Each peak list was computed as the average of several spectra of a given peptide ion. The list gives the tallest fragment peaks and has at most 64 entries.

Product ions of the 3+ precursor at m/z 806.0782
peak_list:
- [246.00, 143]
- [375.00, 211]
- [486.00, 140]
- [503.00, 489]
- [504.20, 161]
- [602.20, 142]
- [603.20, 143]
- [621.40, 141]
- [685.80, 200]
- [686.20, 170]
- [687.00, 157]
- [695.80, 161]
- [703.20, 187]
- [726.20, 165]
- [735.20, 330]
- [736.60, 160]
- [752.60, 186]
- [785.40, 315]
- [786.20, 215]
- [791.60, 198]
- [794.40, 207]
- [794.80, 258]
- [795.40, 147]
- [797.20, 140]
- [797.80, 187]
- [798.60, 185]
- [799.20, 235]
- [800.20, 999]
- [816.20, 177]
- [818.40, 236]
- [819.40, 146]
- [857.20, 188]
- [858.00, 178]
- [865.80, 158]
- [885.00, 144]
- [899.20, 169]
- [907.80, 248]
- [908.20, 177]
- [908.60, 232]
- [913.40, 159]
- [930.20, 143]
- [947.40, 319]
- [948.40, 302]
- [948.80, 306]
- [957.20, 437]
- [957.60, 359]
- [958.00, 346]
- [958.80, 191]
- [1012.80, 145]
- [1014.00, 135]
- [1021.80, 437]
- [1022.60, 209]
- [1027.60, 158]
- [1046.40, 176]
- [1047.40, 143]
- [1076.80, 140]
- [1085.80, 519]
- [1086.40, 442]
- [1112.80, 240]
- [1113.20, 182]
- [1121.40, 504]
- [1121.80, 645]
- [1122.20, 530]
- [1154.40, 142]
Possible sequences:
1) KLESDLVQIQSEVEDTVQEAR | 0.99
Mods: none; Monoisotopic mass: 2415.2129 Da; Backbone bonds with an ion: 14 of 20; Residues whose order the peaks leave open: K1-L6, Q10-S11
Peak labels: 246.00 [y2] | 602.20 [y5] | 703.20 [y6] | 818.40 [y7] | 947.40 [y8] | 1046.40 [y9] | 695.80 [y12++] | 752.60 [y13++] | 865.80 [y15++] | 785.40 [b7] | 621.40 [b11++] | 685.80 [b12++] | 735.20 [b13++] | 908.20 [b16++] | 957.60 [b17++] | 1021.80 [b18++] | 1085.80 [b19++] | 1121.80 [b20++] | 913.40 [b8 or y16-H2O++] | 819.40 [y7 M+1] | 1047.40 [y9 M+1]

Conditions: Organism: Danio rerio. Fragmentation technique: CID. MS2 resolution: low (0.5 m/z tolerance).